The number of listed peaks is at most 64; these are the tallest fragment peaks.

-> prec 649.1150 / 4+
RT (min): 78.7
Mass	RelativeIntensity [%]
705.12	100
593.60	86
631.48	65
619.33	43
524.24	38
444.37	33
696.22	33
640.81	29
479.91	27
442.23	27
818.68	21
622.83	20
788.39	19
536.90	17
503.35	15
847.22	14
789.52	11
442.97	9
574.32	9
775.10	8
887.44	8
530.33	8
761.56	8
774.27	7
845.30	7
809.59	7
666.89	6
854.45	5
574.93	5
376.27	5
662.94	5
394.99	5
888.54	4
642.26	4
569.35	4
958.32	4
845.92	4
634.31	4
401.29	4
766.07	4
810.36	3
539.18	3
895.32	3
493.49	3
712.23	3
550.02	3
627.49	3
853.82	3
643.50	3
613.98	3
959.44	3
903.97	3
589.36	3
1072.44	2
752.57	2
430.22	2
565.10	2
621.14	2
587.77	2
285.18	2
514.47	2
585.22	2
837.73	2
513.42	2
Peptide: (+229.16)-LNLAFVANLFNTYPC(+57.02)LHK(+229.16)
ID confidence: firm
Modified residues: a TMT 6/10/11-plex tag on the N-terminus, carbamidomethylation on C15 and a TMT 6/10/11-plex tag on K18
Calculated monoisotopic mass: 2592.4292 Da
Share of listed intensity explained: 62%
Cleavages seen: 11 of 17
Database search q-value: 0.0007
Species: Homo sapiens
Precursor neutral mass: 2592.431 Da
Peak labels:
- y1, 376.27
- y2, 513.42
- y5^2, 442.23
- y6^2, 524.24
- y7^2, 574.32
- y8^2, 631.48
- y9^2, 705.12
- y10^2, 761.56
- y11^2, 818.68
- b5, 788.39
- b6, 887.44
- b6^2, 444.37
- b7^2, 479.91
- b8^2, 536.90
- b9^2, 593.60
- b13-18^2, 847.22
- b5 13C, 789.52
- b6 13C, 888.54

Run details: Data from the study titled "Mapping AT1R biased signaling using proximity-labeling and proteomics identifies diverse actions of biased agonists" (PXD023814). Material from Homo sapiens was analysed. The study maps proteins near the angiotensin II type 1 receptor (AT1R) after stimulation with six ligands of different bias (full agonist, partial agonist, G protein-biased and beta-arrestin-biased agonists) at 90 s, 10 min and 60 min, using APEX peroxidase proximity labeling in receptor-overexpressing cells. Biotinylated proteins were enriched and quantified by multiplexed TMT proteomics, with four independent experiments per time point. Sample conditions: material: cells (streptavidin-enriched proximity-labeled proteins); genotype: doxycycline-inducible AT1R-APEX overexpression; extract: biotin-streptavidin enrichment; method: TMT multiplexed labeling, Orbitrap. Proteins were cut into peptides with trypsin. Fragmentation = CID. Fragments were measured at unit resolution, so match them within 0.5 m/z.